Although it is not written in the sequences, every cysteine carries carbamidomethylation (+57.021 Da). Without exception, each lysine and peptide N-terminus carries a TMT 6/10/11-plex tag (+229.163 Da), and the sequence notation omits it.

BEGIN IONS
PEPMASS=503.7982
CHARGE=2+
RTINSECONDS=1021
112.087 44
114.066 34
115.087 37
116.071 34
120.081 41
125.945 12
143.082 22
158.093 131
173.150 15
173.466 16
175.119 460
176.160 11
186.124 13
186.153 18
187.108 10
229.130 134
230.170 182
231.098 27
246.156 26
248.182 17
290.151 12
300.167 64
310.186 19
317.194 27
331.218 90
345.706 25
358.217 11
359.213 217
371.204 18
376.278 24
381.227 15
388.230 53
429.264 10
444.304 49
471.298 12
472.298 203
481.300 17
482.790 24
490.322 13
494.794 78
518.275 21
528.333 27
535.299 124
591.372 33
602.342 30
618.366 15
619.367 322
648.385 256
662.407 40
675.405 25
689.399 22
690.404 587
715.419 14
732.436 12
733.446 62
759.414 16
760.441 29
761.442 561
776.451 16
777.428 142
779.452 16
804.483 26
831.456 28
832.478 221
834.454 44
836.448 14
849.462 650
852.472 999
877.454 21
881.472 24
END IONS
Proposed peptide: EIFAAAR (0.98)
Formula: C43[13C]4H76N11[15N]O12; Monoisotopic mass: 1005.5810 Da; Intensity explained: 62%; Bonds covered: 6 of 6; Residues whose order the peaks leave open: none
Explained peaks:
* 112.087 = imm R-NH3
* 115.087 = AA-CO internal
* 120.081 = imm F
* 143.082 = AA internal
* 158.093 = y1-NH3
* 175.119 = y1
* 229.130 = y2-NH3
* 230.170 = tag ion
* 246.156 = y2
* 290.151 = FAA internal
* 300.167 = y3-NH3
* 317.194 = y3
* 331.218 = a1
* 359.213 = b1
* 371.204 = y4-NH3
* 388.230 = y4
* 444.304 = a2
* 472.298 = b2
* 494.794 = precursor-H2O 2+
* 518.275 = y5-NH3
* 535.299 = y5
* 591.372 = a3
* 619.367 = b3
* 648.385 = y6
* 662.407 = a4
* 690.404 = b4
* 733.446 = a5
* 761.442 = b5
* 804.483 = a6
* 832.478 = b6

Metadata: Species: Chlamydomonas reinhardtii. The study examines extracellular vesicles released by the green microalga Chlamydomonas reinhardtii at different growth stages and under nitrogen depletion. EV proteomes were compared across logarithmic growth, nitrogen depletion and plateau (stationary) stage cultures, each in triplicate. Sample details: material: extracellular vesicles from culture medium. The peptides come from proteins digested with trypsin. The instrument was Orbitrap Fusion, and the fragmentation method was HCD.